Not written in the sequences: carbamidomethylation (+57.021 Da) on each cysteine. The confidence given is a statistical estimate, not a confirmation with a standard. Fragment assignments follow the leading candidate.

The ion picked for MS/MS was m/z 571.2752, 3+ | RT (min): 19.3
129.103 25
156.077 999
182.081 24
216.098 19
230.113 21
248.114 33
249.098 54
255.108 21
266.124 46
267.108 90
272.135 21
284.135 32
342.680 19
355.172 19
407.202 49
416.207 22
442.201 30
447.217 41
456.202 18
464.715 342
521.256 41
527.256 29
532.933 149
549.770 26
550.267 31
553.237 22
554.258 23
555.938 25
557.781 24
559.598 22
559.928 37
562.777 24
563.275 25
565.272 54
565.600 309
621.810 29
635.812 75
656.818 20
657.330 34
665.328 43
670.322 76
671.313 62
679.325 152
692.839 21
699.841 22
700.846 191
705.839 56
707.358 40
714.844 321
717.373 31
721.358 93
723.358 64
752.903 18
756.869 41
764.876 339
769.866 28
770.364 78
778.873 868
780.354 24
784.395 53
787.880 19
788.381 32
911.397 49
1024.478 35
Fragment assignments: y1 156.077, int QS 216.098, int TQ 230.113, b2-NH3 255.108, y2-H2O 266.124, y2-NH3 267.108, b2 272.135, y2 284.135, b5^2 342.680, y3 355.172, b6^2 407.202, y4 442.201, b7-NH3^2 456.202, b7^2 464.715, b8^2 521.256, y13^3 532.933, y5-NH3 553.237, b9-H2O^2 562.777, b9-H2O^2 iso1 563.275, precursor-H2O^3 565.272, precursor-NH3^3 565.600, b10^2 635.812, y11^2 656.818, b11-H2O^2 670.322, y6 671.313, b11^2 679.325, b12-H2O^2 705.839, b12^2 714.844, b13-H2O^2 769.866, b13-NH3^2 770.364, b13^2 778.873, y7 784.395, b7-NH3 911.397, b8-NH3 1024.478
Proposed sequence: DRQQREDITQSAQH
ID confidence: near certain
Modifications: none | Formula: C67H110N26O27 | Precursor error: +0.2 ppm | Matched intensity: 74% | Cleavages seen: 11 of 13 | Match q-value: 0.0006 | Taxon: Homo sapiens | Precursor neutral mass: 1710.804 Da

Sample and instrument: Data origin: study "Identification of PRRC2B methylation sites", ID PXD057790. Source species: Homo sapiens. Proteins were cut into peptides with chymotrypsin. Fragment spectra were generated by HCD and measured on Q Exactive.